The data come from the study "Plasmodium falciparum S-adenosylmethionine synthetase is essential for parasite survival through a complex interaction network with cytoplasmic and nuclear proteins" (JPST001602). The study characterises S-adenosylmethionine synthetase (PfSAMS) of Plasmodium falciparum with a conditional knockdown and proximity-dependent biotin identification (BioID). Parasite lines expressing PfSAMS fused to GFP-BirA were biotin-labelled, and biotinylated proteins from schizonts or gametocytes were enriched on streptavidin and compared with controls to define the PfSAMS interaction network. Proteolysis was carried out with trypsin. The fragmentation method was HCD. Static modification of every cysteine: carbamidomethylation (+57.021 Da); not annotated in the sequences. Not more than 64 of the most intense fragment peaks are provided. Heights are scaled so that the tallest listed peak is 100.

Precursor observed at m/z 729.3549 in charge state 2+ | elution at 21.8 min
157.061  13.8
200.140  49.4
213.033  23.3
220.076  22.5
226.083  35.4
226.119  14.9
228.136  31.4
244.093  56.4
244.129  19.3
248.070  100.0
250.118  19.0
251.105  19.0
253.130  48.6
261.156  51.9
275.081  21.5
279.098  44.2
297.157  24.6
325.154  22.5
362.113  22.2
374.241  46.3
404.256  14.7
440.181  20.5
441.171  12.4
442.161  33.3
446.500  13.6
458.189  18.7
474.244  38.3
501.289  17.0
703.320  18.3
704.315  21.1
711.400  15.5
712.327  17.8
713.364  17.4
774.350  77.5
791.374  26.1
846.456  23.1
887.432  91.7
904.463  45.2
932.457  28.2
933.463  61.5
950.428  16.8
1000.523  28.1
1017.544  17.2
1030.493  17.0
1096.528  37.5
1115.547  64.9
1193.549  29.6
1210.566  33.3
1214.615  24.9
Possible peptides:
1. ENVDIIANDQGNR - 0.99
Mods: none; Chemical formula: C58H96N20O24; Theoretical neutral mass: 1456.6906 Da; Error: +3.2 ppm; Explained intensity: 32%; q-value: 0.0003; Measured neutral mass: 1456.695 Da; Peptide ends: one end was not made by the enzyme; Order not shown by the fragments: E1-N2, N8-D9, Q10-R13
Ion assignments:
  226.08 b2-H2O+
  244.09 b2+
  325.15 b3-H2O+
  440.18 b4-H2O+
  458.19 b4+
  474.24 y4+
  703.32 y6+
  774.35 y7+
  887.43 y8+
  1000.52 y9+
  1115.55 y10+
  1214.62 y11+